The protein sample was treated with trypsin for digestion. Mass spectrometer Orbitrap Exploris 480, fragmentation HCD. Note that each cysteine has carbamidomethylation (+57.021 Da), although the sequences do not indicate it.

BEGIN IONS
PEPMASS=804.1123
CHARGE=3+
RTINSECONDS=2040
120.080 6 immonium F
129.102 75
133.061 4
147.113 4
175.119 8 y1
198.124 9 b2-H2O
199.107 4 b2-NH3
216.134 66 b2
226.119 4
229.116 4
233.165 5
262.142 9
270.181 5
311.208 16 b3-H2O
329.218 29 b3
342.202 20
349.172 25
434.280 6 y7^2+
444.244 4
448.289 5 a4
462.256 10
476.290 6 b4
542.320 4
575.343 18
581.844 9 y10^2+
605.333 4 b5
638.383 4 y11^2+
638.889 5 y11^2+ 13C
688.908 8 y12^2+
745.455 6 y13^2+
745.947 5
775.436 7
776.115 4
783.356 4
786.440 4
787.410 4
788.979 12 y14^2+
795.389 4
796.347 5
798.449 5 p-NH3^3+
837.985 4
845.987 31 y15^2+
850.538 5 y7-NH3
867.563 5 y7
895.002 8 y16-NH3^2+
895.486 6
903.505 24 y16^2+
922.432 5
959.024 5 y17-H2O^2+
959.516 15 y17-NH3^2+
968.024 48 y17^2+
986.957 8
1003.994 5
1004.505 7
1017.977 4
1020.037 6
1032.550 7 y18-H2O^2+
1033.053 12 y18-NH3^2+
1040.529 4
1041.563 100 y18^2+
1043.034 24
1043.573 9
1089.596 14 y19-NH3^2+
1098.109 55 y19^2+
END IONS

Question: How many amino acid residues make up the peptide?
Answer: 21 residues long.

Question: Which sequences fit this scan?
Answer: SKIFEDNSLTIGHTPLVRLNR (99%)

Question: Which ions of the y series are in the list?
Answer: y1, y7, y10, y11, y12, y13, y14, y15, y16, y17, y18 and y19.

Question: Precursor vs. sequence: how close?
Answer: The m/z should be 804.1116 in theory, so the error is +0.9 ppm.

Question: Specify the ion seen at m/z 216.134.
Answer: m/z 216.134 = b2; the first 2 residues (SK), charge 1+.

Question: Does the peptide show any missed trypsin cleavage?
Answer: The chain stayed uncut after K2 and R18, which makes 2.